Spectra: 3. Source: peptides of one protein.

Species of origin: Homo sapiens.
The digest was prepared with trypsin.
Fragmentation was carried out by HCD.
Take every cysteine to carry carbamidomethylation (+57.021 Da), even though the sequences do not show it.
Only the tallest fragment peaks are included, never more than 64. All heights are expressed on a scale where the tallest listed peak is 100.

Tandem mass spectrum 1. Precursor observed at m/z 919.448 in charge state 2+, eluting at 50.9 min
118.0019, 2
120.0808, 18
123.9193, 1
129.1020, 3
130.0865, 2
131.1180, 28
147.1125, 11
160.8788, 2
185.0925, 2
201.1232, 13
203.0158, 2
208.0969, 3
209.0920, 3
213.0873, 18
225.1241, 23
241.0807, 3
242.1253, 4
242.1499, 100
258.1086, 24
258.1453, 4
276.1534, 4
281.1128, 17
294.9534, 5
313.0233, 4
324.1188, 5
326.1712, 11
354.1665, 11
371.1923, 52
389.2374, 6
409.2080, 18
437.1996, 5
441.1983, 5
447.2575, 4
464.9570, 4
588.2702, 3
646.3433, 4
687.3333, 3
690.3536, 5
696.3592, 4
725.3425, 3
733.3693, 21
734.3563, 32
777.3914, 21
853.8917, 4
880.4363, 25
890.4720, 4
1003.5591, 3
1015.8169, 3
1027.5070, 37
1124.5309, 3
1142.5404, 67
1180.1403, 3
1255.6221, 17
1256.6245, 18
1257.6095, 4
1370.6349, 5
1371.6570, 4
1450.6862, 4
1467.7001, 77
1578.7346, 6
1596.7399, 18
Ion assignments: 147.1125 y1 +K; 276.1534 y2 +E; 389.2374 y3 +L; 646.3433 y5 +EQ; 733.3693 y6 +S; 880.4363 y7 +F; 1027.5070 y8 +F; 1142.5404 y9 +N(deam); 1255.6221 y10 +I; 1370.6349 y11 +D; 1467.7001 y12 +P; 734.3563 y12^2+; 1596.7399 y13 +E; 242.1499 b2 +LQ; 371.1923 b3 +E; 696.3592 b6 +PDI; 129.1020 y1-H2O; 130.0865 y1-NH3; 258.1453 y2-H2O; 1124.5309 y9-H2O; 1450.6862 y12-NH3; 725.3425 y12-H2O^2+; 1578.7346 y13-H2O; 853.8917 y14-H2O^2+; 225.1241 b2-NH3; 354.1665 b3-NH3; 185.0925 int(PD-CO); 213.0873 int(PD); 258.1086 int(QE); 326.1712 int(PDI); 441.1983 int(PDIN(deam)); 120.0808 immonium F; 1256.6245 y10 isotope
Matches:
1. LQEPDIN(deam)FFSEQLEK, almost certain

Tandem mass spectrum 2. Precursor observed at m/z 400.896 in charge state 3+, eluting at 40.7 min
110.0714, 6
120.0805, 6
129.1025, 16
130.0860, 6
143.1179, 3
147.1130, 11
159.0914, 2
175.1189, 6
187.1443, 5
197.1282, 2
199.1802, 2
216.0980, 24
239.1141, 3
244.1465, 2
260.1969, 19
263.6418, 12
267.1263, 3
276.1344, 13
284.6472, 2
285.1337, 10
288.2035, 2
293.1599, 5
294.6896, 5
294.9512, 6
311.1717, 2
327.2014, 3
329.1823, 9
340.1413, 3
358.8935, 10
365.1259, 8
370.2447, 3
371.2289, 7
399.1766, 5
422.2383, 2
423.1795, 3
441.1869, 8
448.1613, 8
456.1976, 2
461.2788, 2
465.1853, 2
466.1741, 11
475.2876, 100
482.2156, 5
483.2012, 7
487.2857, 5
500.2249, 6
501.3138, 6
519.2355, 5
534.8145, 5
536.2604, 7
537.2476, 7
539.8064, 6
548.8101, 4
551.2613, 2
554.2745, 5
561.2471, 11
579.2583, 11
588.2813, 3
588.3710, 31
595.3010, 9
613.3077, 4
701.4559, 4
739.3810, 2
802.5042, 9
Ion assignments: 147.1130 y1 +K; 260.1969 y2 +I; 475.2876 y4 +SQ; 588.3710 y5 +I; 294.6896 y5^2+; 701.4559 y6 +I; 802.5042 y7 +T; 399.1766 b3 +NFH; 500.2249 b4 +T; 613.3077 b5 +I; 129.1025 y1-H2O; 130.0860 y1-NH3; 370.2447 y3-H2O; 371.2289 y3-NH3; 461.2788 y8-H2O^2+; 534.8145 y9-H2O^2+; 482.2156 b4-H2O; 483.2012 b4-NH3; 595.3010 b5-H2O; 216.0980 int(SQ); 239.1141 int(HT); 285.1337 int(FH); 311.1717 int(ISQ-H2O); 329.1823 int(ISQ); 110.0714 immonium H; 120.0805 immonium F
Matches:
1. NFHTIISQIK, almost certain

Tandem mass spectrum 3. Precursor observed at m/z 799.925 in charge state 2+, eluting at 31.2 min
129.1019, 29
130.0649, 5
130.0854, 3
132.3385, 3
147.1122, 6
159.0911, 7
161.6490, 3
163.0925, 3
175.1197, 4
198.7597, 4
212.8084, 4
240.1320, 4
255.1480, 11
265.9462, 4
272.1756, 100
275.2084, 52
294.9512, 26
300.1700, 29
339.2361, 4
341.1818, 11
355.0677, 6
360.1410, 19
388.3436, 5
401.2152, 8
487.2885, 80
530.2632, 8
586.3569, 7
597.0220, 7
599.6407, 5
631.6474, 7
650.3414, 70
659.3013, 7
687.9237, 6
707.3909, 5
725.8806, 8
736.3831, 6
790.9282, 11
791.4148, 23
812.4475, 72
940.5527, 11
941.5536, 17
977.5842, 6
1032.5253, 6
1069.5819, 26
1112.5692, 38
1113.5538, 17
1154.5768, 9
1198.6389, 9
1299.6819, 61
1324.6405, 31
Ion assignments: 147.1122 y1 +K; 275.2084 y2 +K; 487.2885 y4 +PD; 586.3569 y5 +V; 812.4475 y7 +PE; 940.5527 y8 +K; 1069.5819 y9 +E; 1198.6389 y10 +E; 1299.6819 y11 +T; 650.3414 y11^2+; 300.1700 b2 +WI; 401.2152 b3 +T; 530.2632 b4 +E; 659.3013 b5 +E; 1112.5692 b9; 1324.6405 b11 +PD; 129.1019 y1-H2O; 130.0854 y1-NH3; 272.1756 a2; 790.9282 prec-H2O^2+; 791.4148 prec-NH3^2+; 341.1818 int(PDK); 360.1410 int(TEE); 159.0911 immonium W
Matches:
1. WITEEKPEVPDKK, almost certain

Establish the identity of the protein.
Dynein axonemal heavy chain 6 (DNAH6, Q9C0G6).